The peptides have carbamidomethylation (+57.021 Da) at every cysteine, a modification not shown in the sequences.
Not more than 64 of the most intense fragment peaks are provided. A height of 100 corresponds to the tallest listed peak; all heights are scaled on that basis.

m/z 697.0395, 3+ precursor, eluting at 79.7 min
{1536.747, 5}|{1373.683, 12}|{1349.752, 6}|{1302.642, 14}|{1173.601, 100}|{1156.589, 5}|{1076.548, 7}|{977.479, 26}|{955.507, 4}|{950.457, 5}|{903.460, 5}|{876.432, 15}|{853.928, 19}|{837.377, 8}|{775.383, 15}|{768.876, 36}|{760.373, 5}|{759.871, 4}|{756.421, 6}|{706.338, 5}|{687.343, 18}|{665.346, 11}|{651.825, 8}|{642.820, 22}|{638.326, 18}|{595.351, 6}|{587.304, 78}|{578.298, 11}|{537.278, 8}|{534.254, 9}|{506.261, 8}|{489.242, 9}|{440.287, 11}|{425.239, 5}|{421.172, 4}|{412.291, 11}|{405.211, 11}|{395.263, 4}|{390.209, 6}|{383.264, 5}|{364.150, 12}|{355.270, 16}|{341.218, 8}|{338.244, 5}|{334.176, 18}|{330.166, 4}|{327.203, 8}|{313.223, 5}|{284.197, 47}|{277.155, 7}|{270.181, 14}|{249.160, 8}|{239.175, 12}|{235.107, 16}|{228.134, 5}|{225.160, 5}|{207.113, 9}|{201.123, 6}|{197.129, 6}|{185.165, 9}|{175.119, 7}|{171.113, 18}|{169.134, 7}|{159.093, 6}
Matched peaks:
y1 +R: 175.119
y3 +SQ: 390.209
y4 +F: 537.278
y5 +T: 638.326
y6 +H: 775.383
y7 +T: 876.432
y8 +T: 977.479
y8++: 489.242
y9 +V: 1076.548
y10 +P: 1173.601
y10++: 587.304
y11 +E: 1302.642
y11++: 651.825
y12 +A: 1373.683
y12++: 687.343
y13 +Y: 1536.747
y13++: 768.876
y15++ +GI: 853.928
y16++ +V: 903.460
b2 +LG: 171.113
b3 +L: 284.197
b4 +V: 383.264
b5 +G: 440.287
y10-H2O++: 578.298
y11-H2O++: 642.820
y13-H2O++: 759.871
a4: 355.270
a5: 412.291
int PV-CO: 169.134
int PV: 197.129
int VT: 201.123
int YA-CO: 207.113
int YA: 235.107
int IY-CO: 249.160
int GLV: 270.181
int IY: 277.155
int GLVG: 327.203
int GIY: 334.176
int YAE: 364.150
int GIYA: 405.211
y13-H2O++ iso1: 760.373
Potential peptides: {"LGLVGIYAEPVTTHTFSQR": "very high, 99%"}
Calculated monoisotopic mass: 2088.1004 Da
Mass error: -1.8 ppm
Bonds covered: 16 of 18
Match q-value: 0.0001
Residues the ladder does not order: L1-G2, S17-Q18

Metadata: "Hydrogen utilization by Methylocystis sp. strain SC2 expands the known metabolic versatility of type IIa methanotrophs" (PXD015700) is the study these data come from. Biological source: Methylocystis hydrogenophila. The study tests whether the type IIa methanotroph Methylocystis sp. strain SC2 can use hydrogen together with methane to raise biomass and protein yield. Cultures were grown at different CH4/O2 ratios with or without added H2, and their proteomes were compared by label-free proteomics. Recorded for this sample: strain: SC2; material: cells. The digesting enzyme was trypsin. The instrument was Q Exactive.